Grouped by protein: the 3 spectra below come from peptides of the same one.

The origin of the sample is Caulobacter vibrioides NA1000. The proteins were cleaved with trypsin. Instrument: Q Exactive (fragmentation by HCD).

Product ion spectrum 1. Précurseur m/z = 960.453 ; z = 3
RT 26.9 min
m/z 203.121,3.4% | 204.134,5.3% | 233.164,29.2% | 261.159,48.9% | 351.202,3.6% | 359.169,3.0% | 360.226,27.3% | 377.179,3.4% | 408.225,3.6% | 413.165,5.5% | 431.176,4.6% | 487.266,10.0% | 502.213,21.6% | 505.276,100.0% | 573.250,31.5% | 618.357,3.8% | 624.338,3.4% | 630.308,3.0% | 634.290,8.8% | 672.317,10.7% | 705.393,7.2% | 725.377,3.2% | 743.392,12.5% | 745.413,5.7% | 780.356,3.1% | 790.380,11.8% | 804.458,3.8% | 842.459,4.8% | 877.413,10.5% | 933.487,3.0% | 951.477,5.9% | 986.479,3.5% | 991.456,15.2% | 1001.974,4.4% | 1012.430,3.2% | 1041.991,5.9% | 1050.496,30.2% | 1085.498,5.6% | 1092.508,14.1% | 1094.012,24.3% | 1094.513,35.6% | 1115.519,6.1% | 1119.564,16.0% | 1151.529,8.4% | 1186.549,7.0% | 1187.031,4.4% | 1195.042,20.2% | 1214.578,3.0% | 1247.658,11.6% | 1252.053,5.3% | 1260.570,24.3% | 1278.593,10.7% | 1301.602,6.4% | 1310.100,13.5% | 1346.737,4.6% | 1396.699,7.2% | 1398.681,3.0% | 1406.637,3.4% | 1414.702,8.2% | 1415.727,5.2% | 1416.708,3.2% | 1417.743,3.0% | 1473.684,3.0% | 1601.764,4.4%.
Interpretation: LFVMSDSPPERDVQWTNSGVEGSWR
Chance of being right: 0.99
Peak labels:
634.290 y5
790.380 y7
991.456 y9
1092.508 y10
1278.593 y11
1406.637 y12
1050.496 y18 2+
1094.012 y19 2+
1151.529 y20 2+
1195.042 y21 2+
1260.570 y22 2+
1310.100 y23 2+
261.159 b2
360.226 b3
780.356 b7
877.413 b8
630.308 b11 2+
1473.684 b13
1601.764 b14
1001.974 b17 2+
1041.991 y18-NH3 2+
1186.549 y21-NH3 2+
1252.053 y22-NH3 2+
1301.602 y23-NH3 2+
1085.498 b10-H2O
233.164 a2
1094.513 y19 2+ iso1

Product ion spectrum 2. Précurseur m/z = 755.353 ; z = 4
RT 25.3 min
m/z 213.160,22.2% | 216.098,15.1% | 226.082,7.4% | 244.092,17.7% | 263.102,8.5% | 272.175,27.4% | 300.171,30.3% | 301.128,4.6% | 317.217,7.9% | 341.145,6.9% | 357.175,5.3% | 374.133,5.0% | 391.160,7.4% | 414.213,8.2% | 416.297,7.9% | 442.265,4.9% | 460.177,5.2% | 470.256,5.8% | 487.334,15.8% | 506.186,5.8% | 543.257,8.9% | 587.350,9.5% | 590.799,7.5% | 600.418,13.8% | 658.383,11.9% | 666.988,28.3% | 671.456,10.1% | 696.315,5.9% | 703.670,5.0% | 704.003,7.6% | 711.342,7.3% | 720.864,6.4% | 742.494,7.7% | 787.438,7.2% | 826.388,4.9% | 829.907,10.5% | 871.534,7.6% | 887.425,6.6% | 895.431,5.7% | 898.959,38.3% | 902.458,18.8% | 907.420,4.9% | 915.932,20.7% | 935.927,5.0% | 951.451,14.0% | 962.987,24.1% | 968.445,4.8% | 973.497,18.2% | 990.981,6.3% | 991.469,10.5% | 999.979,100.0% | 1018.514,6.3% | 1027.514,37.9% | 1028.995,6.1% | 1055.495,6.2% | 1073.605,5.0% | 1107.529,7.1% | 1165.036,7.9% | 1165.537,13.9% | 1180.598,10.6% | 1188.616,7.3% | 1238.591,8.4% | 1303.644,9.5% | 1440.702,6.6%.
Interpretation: LWNEFDSQPAGDFAHDDSDEAALALRK
Chance of being right: 0.99
Peak labels:
416.297 y3
487.334 y4
600.418 y5
671.456 y6
742.494 y7
871.534 y8
1073.605 y10
1188.616 y11
1303.644 y12
1440.702 y13
720.864 y13 2+
829.907 y15 2+
887.425 y16 2+
915.932 y17 2+
951.451 y18 2+
999.979 y19 2+
666.988 y19 3+
1107.529 y21 2+
1165.036 y22 2+
300.171 b2
414.213 b3
543.257 b4
907.420 y17-NH3 2+
990.981 y19-H2O 2+
991.469 y19-NH3 2+
1055.495 y20-NH3 2+
272.175 a2
216.098 int SQ
226.082 int NE-H2O
244.092 int NE
263.102 int FD
301.128 int WN
341.145 int PAGD
391.160 int NEF
506.186 int NEFD
1165.537 y22 2+ iso1
Another precursor seems to contribute: VLEGAPAREGAEIADEAGNVIGK (3+), giving b2 213.160, y3 317.217, y6 587.350, y7 658.383, y9 902.458, y10 973.497, b12 1180.598

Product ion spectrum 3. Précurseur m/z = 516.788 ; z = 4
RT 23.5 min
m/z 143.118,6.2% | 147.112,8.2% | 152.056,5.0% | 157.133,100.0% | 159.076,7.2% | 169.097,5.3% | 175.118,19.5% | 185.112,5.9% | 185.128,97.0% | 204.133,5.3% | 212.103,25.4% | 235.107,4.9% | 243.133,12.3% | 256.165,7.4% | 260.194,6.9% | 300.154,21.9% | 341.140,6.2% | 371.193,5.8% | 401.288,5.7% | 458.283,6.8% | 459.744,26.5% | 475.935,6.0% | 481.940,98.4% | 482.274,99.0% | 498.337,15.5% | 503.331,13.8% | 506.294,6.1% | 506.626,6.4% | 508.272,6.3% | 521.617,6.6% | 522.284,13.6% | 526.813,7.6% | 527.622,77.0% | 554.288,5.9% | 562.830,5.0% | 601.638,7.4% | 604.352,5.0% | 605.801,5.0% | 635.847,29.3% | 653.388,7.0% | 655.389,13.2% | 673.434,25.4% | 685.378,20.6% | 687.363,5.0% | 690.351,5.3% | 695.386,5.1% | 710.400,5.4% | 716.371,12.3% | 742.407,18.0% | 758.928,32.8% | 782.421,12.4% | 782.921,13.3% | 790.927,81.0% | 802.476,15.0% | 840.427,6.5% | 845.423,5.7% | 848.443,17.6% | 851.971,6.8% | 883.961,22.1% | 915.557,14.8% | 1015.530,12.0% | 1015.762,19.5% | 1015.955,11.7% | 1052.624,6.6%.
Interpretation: IALADPNVM(+15.99)AHLEGLTVRK
Chance of being right: 0.99
Peak labels:
147.112 y1
503.331 y4
673.434 y6
802.476 y7
915.557 y8
458.283 y8 2+
1052.624 y9
526.813 y9 2+
635.847 y11 2+
685.378 y12 2+
742.407 y13 2+
790.927 y14 2+
527.622 y14 3+
848.443 y15 2+
883.961 y16 2+
185.128 b2
653.388 y12-CH4SO 2+
710.400 y13-CH4SO 2+
758.928 y14-CH4SO 2+
782.421 y14-NH3 2+
157.133 a2
212.103 int PN
243.133 int LE
256.165 int ALA
300.154 int LAD
371.193 int ALAD
782.921 y14-NH3 2+ iso1

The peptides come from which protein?
Leucine--tRNA ligase (leuS, B8GW27).

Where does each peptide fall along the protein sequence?
LFVMSDSPPERDVQWTNSGVEGSWR (648-672), LWNEFDSQPAGDFAHDDSDEAALALRK (677-703), IALADPNVMAHLEGLTVRK (829-847).

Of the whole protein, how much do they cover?
They account for 71 of the protein's 861 residues (8%).